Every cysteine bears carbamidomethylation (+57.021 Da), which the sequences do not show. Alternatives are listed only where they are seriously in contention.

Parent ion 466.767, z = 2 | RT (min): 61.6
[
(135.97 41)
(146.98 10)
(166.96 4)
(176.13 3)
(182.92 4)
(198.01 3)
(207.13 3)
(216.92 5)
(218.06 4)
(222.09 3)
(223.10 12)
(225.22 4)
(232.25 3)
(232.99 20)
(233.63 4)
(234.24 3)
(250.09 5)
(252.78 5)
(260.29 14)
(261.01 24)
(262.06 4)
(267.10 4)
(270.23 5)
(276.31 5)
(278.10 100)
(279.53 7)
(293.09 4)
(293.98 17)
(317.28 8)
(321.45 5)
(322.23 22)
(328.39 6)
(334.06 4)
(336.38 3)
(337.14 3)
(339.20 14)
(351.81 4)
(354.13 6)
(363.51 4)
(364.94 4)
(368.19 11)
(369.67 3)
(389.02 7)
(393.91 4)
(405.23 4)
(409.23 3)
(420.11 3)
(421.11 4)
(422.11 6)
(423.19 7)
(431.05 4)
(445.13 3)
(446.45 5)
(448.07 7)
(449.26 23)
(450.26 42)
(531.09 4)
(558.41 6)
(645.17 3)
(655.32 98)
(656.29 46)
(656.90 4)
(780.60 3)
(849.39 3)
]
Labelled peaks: 146.98 [y1+]; 317.28 [y3+]; 223.10 [y4++]; 558.41 [y5+]; 655.32 [y6+]; 278.10 [b2+]; 260.29 [b2-H2O+]; 261.01 [b2-NH3+]; 250.09 [a2+]; 656.29 [y6+ isotope]
Proposed peptide: YNPLQVAK, 99%
Modifications: none | Formula: C43H69N11O12 | Share of listed intensity explained: 46% | Backbone bonds with an ion: 5 of 7 | Observed mass: 931.519 Da

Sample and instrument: Sample from Escherichia coli. The study compares the proteome of Escherichia coli in exponential growth in LB with cells that were suddenly shifted to carbon-free M9 salts for 4 hours. Each condition has two biological replicates, analysed label-free. Sample conditions: material: cells. Proteins were proteolysed with trypsin. Fragmentation was carried out by CID, with LTQ Orbitrap Elite as the instrument. Expect fragment mass errors of up to 0.5 m/z.